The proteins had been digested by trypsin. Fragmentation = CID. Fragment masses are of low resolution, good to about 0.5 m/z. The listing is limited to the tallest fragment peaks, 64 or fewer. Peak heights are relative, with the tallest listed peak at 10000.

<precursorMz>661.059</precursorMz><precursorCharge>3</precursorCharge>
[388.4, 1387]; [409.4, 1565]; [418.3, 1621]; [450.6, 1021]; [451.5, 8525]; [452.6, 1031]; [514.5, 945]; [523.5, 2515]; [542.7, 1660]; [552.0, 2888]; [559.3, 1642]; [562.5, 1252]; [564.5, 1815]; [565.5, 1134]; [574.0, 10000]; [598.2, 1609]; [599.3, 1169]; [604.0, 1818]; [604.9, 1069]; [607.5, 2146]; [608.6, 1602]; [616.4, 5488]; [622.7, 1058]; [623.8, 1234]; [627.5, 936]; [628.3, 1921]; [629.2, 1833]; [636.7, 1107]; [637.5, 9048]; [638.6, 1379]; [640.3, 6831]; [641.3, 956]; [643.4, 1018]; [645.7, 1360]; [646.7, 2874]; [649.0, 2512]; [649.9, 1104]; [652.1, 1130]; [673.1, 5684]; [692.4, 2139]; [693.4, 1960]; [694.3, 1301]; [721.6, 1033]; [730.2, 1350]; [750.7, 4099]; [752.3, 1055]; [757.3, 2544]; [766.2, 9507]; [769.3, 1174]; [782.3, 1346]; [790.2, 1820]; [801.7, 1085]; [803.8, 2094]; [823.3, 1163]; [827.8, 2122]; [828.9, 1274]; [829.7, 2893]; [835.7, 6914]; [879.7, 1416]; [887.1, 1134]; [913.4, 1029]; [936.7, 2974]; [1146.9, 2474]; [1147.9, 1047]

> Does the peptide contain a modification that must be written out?
Yes, a TMTpro tag on K5 and a TMTpro tag on K12.

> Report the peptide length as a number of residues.
12 amino acid residues.

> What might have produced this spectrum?
TATEK(tmtpro)PLGELWK(tmtpro)
Probability correct: 99%

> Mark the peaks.
451.5 = y1, 452.6 = y1 M+1, 523.5 = b7++, 552.0 = b8++, 574.0 = y7++, 616.4 = b9++, 637.5 = y2, 638.6 = y2 M+1, 673.1 = b10++, 750.7 = y3, 757.3 = b11-H2O++, 766.2 = b11++, 790.2 = y8++, 835.7 = b5, 879.7 = y4, 936.7 = y5, 1146.9 = y7, 1147.9 = y7 M+1